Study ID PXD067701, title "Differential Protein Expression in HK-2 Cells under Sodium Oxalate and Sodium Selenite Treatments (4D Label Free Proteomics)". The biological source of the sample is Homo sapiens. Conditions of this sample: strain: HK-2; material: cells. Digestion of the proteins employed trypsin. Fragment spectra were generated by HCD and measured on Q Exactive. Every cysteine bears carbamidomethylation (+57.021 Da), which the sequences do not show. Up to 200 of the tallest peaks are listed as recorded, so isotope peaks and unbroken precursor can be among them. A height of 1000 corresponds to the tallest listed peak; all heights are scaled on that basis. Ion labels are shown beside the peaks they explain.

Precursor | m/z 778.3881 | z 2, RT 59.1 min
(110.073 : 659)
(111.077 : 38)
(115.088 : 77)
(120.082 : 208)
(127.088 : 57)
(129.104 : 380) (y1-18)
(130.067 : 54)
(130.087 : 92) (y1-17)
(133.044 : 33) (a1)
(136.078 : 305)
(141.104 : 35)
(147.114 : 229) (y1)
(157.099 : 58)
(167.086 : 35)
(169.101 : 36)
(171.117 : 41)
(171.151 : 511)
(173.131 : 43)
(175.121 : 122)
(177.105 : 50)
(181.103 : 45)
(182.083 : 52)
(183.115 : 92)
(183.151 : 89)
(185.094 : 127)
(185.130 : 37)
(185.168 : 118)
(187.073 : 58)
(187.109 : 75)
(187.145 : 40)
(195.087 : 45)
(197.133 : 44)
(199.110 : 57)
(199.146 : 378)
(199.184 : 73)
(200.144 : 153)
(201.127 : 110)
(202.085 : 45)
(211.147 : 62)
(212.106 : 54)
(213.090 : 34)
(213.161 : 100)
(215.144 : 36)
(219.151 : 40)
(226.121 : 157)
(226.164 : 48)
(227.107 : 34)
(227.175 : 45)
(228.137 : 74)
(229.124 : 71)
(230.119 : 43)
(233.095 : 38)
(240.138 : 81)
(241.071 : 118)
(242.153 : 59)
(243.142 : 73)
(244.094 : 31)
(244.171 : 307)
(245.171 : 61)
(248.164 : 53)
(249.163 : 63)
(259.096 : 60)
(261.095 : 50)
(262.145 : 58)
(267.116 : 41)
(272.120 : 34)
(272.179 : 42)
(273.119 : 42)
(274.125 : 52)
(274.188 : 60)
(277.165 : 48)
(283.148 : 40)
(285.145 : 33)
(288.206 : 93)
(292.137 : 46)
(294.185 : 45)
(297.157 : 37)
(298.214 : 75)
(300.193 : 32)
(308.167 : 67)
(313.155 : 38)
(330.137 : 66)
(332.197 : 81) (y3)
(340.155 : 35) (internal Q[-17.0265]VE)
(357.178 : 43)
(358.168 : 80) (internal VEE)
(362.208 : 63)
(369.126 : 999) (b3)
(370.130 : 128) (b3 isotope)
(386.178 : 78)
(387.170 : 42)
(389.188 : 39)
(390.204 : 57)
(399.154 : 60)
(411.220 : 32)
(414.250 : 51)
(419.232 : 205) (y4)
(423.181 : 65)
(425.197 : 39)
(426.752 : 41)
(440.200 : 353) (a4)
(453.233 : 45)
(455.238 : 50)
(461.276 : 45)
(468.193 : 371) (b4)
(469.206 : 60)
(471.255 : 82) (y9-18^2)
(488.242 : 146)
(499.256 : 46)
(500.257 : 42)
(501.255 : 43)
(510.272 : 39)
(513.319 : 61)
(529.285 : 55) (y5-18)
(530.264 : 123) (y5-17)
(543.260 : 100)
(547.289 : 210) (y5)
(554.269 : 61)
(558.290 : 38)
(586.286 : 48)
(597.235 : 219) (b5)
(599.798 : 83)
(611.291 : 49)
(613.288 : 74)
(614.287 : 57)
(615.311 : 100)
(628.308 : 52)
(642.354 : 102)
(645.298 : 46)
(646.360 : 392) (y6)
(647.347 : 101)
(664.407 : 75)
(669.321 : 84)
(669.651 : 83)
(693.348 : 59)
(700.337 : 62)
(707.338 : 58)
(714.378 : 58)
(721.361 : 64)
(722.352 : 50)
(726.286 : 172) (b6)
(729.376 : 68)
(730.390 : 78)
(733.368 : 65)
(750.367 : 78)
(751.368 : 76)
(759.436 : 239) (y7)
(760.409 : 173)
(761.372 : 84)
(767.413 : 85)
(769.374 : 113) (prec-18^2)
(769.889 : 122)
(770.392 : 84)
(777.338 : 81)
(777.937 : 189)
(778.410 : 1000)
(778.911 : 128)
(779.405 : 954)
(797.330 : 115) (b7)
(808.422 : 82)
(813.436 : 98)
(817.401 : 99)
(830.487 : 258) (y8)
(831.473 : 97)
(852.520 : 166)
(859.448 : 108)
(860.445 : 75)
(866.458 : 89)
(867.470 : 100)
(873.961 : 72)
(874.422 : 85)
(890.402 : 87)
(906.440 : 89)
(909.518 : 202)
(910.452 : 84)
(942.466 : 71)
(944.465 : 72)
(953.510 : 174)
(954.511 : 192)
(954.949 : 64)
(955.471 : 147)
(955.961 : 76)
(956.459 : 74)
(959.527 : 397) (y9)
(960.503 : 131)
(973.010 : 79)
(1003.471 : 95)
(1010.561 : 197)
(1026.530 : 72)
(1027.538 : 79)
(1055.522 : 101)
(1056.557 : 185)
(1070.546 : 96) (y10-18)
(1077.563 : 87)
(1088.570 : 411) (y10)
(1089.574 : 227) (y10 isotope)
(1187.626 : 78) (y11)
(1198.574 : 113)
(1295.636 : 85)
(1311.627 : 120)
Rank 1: CPQ[-17.0265]VEEAIVQSGQK
Est. probability: 70%
Also possible: something unlisted (30%)
Precursor neutral mass: 1554.762 Da